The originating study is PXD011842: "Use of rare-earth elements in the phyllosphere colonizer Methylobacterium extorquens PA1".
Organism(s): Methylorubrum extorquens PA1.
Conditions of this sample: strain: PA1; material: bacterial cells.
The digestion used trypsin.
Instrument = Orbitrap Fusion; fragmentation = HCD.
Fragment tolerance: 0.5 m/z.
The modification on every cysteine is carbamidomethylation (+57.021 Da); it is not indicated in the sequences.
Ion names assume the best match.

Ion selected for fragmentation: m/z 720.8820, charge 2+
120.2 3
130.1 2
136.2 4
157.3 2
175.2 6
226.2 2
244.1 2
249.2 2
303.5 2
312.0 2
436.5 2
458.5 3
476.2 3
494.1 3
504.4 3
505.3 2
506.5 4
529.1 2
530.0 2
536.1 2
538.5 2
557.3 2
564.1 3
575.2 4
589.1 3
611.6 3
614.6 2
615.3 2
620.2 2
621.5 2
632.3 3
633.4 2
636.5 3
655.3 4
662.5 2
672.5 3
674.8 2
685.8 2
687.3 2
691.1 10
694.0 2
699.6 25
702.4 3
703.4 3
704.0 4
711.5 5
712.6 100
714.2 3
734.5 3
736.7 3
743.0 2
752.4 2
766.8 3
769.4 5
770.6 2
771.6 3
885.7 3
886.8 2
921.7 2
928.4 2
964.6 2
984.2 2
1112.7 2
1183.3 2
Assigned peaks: {"175.2": "y1 +R", "504.4": "y4 +TVE", "575.2": "y5 +A", "672.5": "y6 +P", "771.6": "y7 +V", "885.7": "y8 +N", "621.5": "y11²⁺ +ENL", "769.4": "b6", "752.4": "b6-NH3", "886.8": "y8 13C"}
Peptide matches:
1. (+43.01)-RENLNVPATVER - 80%
Measured neutral mass: 1439.749 Da